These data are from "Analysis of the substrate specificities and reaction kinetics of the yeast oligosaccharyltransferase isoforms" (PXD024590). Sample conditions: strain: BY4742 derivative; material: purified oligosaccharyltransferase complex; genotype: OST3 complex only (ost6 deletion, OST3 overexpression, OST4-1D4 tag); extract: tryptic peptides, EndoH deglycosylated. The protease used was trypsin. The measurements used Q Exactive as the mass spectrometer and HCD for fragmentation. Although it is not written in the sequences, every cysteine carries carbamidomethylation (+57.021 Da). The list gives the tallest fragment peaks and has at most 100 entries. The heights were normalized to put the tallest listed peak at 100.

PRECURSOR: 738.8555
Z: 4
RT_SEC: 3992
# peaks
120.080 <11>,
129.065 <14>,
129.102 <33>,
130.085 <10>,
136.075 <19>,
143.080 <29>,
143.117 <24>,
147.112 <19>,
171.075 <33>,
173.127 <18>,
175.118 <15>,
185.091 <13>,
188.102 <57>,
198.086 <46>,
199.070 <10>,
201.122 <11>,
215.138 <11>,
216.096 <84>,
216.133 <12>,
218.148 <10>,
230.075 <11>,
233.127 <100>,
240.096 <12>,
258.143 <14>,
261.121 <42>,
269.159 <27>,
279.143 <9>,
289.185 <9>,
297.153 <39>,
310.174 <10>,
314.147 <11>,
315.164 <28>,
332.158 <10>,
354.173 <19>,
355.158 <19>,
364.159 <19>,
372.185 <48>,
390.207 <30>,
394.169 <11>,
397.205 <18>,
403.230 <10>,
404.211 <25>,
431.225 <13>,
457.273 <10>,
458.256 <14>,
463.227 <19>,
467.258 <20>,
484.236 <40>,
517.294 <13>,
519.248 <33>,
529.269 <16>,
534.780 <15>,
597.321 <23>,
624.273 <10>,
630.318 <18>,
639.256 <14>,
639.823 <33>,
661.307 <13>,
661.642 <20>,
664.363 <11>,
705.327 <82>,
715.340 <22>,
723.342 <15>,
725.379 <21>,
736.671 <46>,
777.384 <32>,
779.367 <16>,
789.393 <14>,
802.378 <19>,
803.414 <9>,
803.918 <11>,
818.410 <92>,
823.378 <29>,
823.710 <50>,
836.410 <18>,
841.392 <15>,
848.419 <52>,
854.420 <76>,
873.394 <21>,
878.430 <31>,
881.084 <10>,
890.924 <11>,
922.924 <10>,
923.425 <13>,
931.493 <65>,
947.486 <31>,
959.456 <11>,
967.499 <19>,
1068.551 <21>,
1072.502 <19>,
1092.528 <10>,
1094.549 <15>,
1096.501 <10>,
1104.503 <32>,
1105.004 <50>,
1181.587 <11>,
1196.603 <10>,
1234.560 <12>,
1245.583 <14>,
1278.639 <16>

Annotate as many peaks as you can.
y1 +R 175.118 | y3 +TN 390.207 | y4 +E 519.248 | y5 +W 705.327 | y6 +L 818.410 | y7 +L 931.493 | y8 +H 1068.551 | y8^2 534.780 | y9 +Q 1196.603 | y14^2 873.394 | y15^2 +V 922.924 | y16^3 +H 661.307 | y18^2 +PE 1104.503 | y18^3 736.671 | y20^2 +PY 1234.560 | y20^3 823.378 | b2 +NT 216.096 | b3 +V 315.164 | b4 +G 372.185 | y14-CH4SO^2 841.392 | y15-CH4SO^2 890.924 | y18-CH4SO^2 1072.502 | b2-H2O 198.086 | b2-NH3 199.070 | b3-H2O 297.153 | b4-H2O 354.173 | b4-NH3 355.158 | b5-H2O 467.258 | a2 188.102 | int TVG 258.143 | int PEH 364.159 | int GIPY 431.225 | int PEHV 463.227 | int PYPEH 624.273 | int PYPEHV 723.342 | Imm-Y 136.075 | y16^3 iso1 661.642 | y20^3 iso1 823.710 | y15^2 iso1 923.425 | y18^2 iso1 1105.004

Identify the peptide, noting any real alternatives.
NTVGIPYPEHVGM[Oxidation]SEEQHLLWETNR
ID confidence: 99%
Could also be: nothing close

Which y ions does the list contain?
y1, y3, y4, y5, y6, y7, y8, y9, y14, y15, y16, y18 and y20.

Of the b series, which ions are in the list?
b2, b3 and b4.